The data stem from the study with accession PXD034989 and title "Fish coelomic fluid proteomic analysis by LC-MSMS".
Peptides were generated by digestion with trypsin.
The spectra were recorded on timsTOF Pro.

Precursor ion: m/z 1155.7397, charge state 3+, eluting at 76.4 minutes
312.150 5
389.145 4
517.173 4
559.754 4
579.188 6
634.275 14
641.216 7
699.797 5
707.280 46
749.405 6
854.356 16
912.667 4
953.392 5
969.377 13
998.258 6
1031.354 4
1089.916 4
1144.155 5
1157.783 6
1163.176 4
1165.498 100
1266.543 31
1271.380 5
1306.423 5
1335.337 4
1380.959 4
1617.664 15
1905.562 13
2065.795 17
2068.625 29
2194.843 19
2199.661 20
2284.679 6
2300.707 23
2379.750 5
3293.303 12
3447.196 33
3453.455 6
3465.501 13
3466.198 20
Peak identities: 707.280 is y6 | 854.356 is y7 +F | 969.377 is y8 +D | 1165.498 is y10 +PV | 1266.543 is y11 +T | 1617.664 is y14 +GYM | 953.392 is y16^2 +C[+57.0215]Q | 2065.795 is y17 +C[+57.0215] | 2194.843 is y18 +E | 998.258 is b8 | 1271.380 is b10 +C[+57.0215]L | 1905.562 is b15 | 2068.625 is b16 +Y | 2199.661 is b17 +M | 2300.707 is b18 +T | 2379.750 is b19-18 | 389.145 is internal DC[+57.0215]L
Sequence: NSDC[+57.0215]MDC[+57.0215]DC[+57.0215]LEC[+57.0215]C[+57.0215]QGYMTPVDFPGDC[+57.0215]MK (confidence 0.90)
Molecular formula: C135H205N37O52S9
Error: -1.4 ppm
Explained intensity: 67%
From protein: Beta-microseminoprotein-like (A0A674F0U1)
Position in protein: 52-79
Neutral mass: 3464.197 Da